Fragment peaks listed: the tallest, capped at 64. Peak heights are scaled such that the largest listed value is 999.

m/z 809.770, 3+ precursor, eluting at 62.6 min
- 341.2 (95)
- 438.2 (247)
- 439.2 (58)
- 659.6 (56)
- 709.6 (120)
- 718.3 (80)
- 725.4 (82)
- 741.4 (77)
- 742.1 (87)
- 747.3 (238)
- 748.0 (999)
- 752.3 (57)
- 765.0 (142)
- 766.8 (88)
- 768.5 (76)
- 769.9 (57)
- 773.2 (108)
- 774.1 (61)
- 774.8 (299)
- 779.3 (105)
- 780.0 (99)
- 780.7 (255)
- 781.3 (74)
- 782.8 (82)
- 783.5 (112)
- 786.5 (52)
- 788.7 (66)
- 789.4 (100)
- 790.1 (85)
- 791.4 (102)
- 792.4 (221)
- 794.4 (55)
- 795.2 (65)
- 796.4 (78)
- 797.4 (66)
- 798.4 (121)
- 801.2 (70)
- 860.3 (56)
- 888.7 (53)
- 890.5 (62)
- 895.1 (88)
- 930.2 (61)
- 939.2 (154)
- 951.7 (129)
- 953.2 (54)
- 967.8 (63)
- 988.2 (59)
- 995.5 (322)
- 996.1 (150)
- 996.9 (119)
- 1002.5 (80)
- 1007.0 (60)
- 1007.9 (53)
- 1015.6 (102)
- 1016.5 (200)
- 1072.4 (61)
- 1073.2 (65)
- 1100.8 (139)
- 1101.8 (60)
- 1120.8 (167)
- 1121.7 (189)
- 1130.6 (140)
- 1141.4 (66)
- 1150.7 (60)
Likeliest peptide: KVFEGETVK(cam)LEC(cam)QISAIPPPK
Match confidence: 25%
Close rivals: KVFEGETVKLE(cam)C(cam)QISAIPPPK [15%]; K(cam)VFEGETVKLEC(cam)QISAIPPPK [10%]; (cam)-KVFEGETVKLEC(cam)QISAIPPPK [5%]; something unlisted [45%]
Positional isomers that this scan does not fully resolve.
Neutral mass: 2426.288 Da
Peak annotations (top candidate): {"y3": 341.2, "y4": 438.2, "y7": 709.6, "y19²⁺": 1100.8, "b7": 791.4, "b8": 890.5, "b11²⁺": 659.6, "b16²⁺": 939.2, "b17²⁺": 995.5, "y4 13C": 439.2}

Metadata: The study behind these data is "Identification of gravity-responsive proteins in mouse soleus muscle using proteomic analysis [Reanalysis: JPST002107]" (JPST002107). Taxon: Mus musculus. Conditions of this sample: strain: C57BL/6J; material: soleus muscle; treatment: hypergravity. The digest was prepared with trypsin. The mass spectrometer used for acquisition was LTQ Orbitrap Elite. Expect fragment mass errors of up to 0.5 m/z.